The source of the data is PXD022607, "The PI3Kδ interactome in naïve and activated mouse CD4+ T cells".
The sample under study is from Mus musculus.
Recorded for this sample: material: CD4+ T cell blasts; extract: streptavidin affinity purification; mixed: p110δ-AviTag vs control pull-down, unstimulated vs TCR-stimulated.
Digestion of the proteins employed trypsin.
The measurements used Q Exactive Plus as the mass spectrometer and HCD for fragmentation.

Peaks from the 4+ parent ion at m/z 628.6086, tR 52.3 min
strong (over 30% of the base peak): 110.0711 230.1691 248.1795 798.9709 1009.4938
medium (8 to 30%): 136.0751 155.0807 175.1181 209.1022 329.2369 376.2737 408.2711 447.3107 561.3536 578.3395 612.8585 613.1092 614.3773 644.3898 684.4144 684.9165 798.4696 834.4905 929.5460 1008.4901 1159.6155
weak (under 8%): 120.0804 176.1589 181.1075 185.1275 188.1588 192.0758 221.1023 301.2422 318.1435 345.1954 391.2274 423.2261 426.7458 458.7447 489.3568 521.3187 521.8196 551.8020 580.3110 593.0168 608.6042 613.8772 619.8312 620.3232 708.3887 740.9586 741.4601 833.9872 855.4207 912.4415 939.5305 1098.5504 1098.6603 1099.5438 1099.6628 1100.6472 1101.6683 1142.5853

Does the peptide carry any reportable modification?
Yes - a TMT 6/10/11-plex tag on the N-terminus, a TMT 6/10/11-plex tag on K3, oxidation on M13 and a TMT 6/10/11-plex tag on K16.

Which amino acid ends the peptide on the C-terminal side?
The residue is lysine (K).

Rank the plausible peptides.
(tmt)-DLK(tmt)PENVLLDAHM(ox)NAK(tmt) - high, 99%

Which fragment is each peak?
110.0711 = imm(H), 230.1691 = intact tag, 345.1954 = b1, 376.2737 = y1, 391.2274 = y5-CH4SO++, 408.2711 = b3++, 423.2261 = y5++, 426.7458 = y6-CH4SO++, 447.3107 = y2, 458.7447 = y6++, 521.3187 = b5++, 521.8196 = b5++ isotope, 561.3536 = y3, 578.3395 = b6++, 644.3898 = y4-CH4SO, 684.4144 = b8++, 684.9165 = b8++ isotope, 708.3887 = y4, 740.9586 = b9++, 741.4601 = b9++ isotope, 798.4696 = b10++, 833.9872 = b11++, 834.4905 = b11++ isotope

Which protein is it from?
5'-AMP-activated protein kinase catalytic subunit alpha-1 (Prkaa1, Q5EG47), residues 150 to 165.

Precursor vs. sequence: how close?
The theoretical value, m/z 628.6107, yields a relative error of -3.3 ppm.